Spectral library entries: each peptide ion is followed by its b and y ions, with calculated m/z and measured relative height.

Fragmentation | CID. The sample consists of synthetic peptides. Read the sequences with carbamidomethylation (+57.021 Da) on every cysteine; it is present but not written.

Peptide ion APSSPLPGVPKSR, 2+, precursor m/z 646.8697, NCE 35
(740.441,10000) = y7
(950.578,6602) = y9
(487.299,5498) = y4
(611.351,3101) = y12^2+
(806.441,2600) = b9
(519.309,2400) = y10^2+
(553.298,2400) = b6
(475.793,2300) = y9^2+
(1124.642,1500) = y11
(562.825,1300) = y11^2+
(370.724,1200) = y7^2+
(343.161,900) = b4
(853.525,900) = y8
(559.814,800) = b12^2+
(1037.610,600) = y10
(586.367,500) = y5
(262.151,300) = y2
(427.266,300) = y8^2+
(1118.620,300) = b12
(440.214,200) = b5
(707.372,200) = b8
(903.493,200) = b10
(1031.588,200) = b11
(516.298,100) = b11^2+

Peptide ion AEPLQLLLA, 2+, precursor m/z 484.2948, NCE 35
(539.282,10000) = b5
(429.307,8334) = y4
(765.451,3334) = b7
(652.366,2436) = b6
(411.224,1796) = b4
(203.139,1539) = y2
(316.223,1539) = y3
(557.366,1410) = y5
(767.503,1026) = y7
(201.087,641) = b2
(878.535,513) = b8

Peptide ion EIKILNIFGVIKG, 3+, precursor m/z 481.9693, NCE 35
(473.308,10000) = y5
(620.377,5967) = y6
(310.692,5615) = y6^2+
(317.218,1404) = y3
(416.287,1053) = y4
(824.524,1053) = b7
(367.234,877) = y7^2+
(412.766,702) = b7^2+
(424.255,702) = y8^2+
(564.345,702) = b10^2+
(711.440,702) = b6
(601.387,526) = y11^2+
(204.134,351) = y2
(733.461,351) = y7
(237.158,175) = y5^2+

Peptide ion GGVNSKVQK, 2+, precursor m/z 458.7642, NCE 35
(703.410,10000) = y6
(589.367,8901) = y5
(352.208,7202) = y6^2+
(401.743,6802) = y7^2+
(770.416,5498) = b8
(430.253,3799) = y8^2+
(642.357,3501) = b7
(374.240,3201) = y3
(214.119,3101) = b3
(147.113,2400) = y1
(502.335,2300) = y4
(275.171,1300) = y2
(543.289,1200) = b6
(415.194,1100) = b5
(328.162,1000) = b4
(295.187,300) = y5^2+
(321.682,300) = b7^2+
(385.711,300) = b8^2+
(802.478,300) = y7

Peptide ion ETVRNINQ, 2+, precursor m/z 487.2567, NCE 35
(261.119,10000) = y2
(713.394,6665) = b6
(827.437,6665) = b7
(243.637,4919) = b4^2+
(414.222,3650) = b7^2+
(147.076,3174) = y1
(644.347,1746) = y5
(357.201,1428) = b6^2+
(374.203,1428) = y3
(422.735,1270) = y7^2+
(743.416,1111) = y6
(372.212,635) = y6^2+
(844.464,635) = y7
(330.166,476) = b3
(600.310,476) = b5
(231.098,159) = b2

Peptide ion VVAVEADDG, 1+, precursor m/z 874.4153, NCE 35
(799.383,10000) = b8
(684.356,4500) = b7
(569.329,2600) = b6
(498.292,1899) = b5
(676.278,1899) = y7
(605.241,1801) = y6
(506.173,1600) = y5
(369.250,500) = b4
(270.181,200) = b3
(377.130,100) = y4

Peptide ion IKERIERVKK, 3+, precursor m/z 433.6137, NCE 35
(576.864,10000) = b9^2+
(529.327,5962) = y8^2+
(530.377,5576) = y4
(593.375,5190) = y9^2+
(385.232,1923) = b6^2+
(371.229,1154) = b3
(464.806,1154) = y7^2+
(512.817,769) = b8^2+
(386.756,577) = y6^2+
(463.283,577) = b7^2+
(147.113,385) = y1
(242.186,385) = b2
(769.457,385) = b6
(527.330,192) = b4

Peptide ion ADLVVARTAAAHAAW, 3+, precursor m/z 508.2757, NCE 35
(562.802,10000) = y11^2+
(612.336,7598) = y12^2+
(659.865,4800) = b14^2+
(626.305,3301) = y6
(668.878,2800) = y13^2+
(449.261,2200) = b9^2+
(399.224,2100) = b4
(300.155,1300) = b3
(484.780,900) = b10^2+
(555.267,900) = y5
(205.097,800) = y1
(498.292,600) = b5
(798.389,600) = y8
(363.219,500) = b7^2+
(399.698,500) = y8^2+
(697.342,500) = y7
(726.391,500) = y14^2+
(187.071,400) = b2
(413.743,400) = b8^2+
(477.749,400) = y9^2+
(624.346,400) = b13^2+
(349.174,300) = y7^2+
(588.828,300) = b12^2+
(313.656,200) = y6^2+
(569.329,200) = b6
(826.478,100) = b8

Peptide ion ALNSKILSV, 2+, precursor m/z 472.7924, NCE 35
(760.456,10000) = y7
(740.466,6201) = b7
(205.118,3601) = y2
(185.128,2900) = b2
(646.413,2300) = y6
(827.499,2300) = b8
(380.732,1500) = y7^2+
(627.382,1200) = b6
(514.298,1100) = b5
(414.253,1000) = b8^2+
(431.286,1000) = y4
(559.381,1000) = y5
(318.202,800) = y3
(299.171,700) = b3
(386.203,700) = b4
(437.274,500) = y8^2+
(370.737,200) = b7^2+

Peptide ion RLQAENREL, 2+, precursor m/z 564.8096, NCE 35
(598.331,10000) = b5
(499.262,9590) = b8^2+
(531.289,9390) = y4
(434.741,5103) = b7^2+
(469.288,2041) = b4
(398.251,1837) = b3
(972.511,1837) = y8
(712.374,1632) = b6
(859.427,1428) = y7
(731.368,1021) = y6
(270.192,612) = b2
(417.246,612) = y3
(366.188,408) = y6^2+
(660.331,408) = y5

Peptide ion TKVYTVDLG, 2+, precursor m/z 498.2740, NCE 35
(460.758,10000) = b8^2+
(692.398,6899) = b6
(807.425,6001) = b7
(492.282,5298) = b4
(766.398,2700) = y7
(304.150,2600) = y3
(230.150,2200) = b2
(593.329,2100) = b5
(189.123,1300) = y2
(404.216,1300) = b7^2+
(667.330,1300) = y6
(403.219,1000) = y4
(329.218,900) = b3
(447.750,900) = y8^2+
(504.266,400) = y5
(920.509,200) = b8
(894.493,100) = y8